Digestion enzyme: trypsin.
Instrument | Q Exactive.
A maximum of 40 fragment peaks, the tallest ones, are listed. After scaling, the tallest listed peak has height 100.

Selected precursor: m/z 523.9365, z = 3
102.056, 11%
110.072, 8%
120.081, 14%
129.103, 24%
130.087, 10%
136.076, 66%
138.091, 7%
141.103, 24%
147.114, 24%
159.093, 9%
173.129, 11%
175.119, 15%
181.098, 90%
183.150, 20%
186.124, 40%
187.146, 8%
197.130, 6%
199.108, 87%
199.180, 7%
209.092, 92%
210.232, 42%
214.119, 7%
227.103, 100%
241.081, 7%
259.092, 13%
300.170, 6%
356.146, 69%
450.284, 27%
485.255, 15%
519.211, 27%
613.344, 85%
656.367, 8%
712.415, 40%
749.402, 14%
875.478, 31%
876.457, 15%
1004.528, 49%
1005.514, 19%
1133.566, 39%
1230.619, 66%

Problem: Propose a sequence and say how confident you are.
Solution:
  EPLPEEYVYFRK, almost certain, 99%

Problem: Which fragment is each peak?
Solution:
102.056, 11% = a1
110.072, 8% = ?
120.081, 14% = F immonium
129.103, 24% = y1-H2O
130.087, 10% = y1-NH3
136.076, 66% = Y immonium
138.091, 7% = ?
141.103, 24% = ?
147.114, 24% = y1
159.093, 9% = ?
173.129, 11% = ?
175.119, 15% = ?
181.098, 90% = ?
183.150, 20% = ?
186.124, 40% = ?
187.146, 8% = ?
197.130, 6% = ?
199.108, 87% = a2
199.180, 7% = ?
209.092, 92% = b2-H2O
210.232, 42% = ?
214.119, 7% = ?
227.103, 100% = b2
241.081, 7% = internal EE-H2O
259.092, 13% = internal EE
300.170, 6% = ?
356.146, 69% = internal PEE
450.284, 27% = y3
485.255, 15% = ?
519.211, 27% = internal PEEY
613.344, 85% = y4
656.367, 8% = ?
712.415, 40% = y5
749.402, 14% = ?
875.478, 31% = y6
876.457, 15% = ?
1004.528, 49% = y7
1005.514, 19% = ?
1133.566, 39% = y8
1230.619, 66% = y9

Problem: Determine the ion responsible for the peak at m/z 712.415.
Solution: The m/z 712.415 peak is y5, meaning the last 5 residues (VYFRK), charge 1+.

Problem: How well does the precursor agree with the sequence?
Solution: Compared with the calculated m/z (523.9364), the error amounts to +0.1 ppm.

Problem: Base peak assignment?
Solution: m/z 227.103, ion b2, the first 2 residues (EP), charge 1+.

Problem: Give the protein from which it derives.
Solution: Alanine dehydrogenase (ald, Q08352), residues 75 to 86.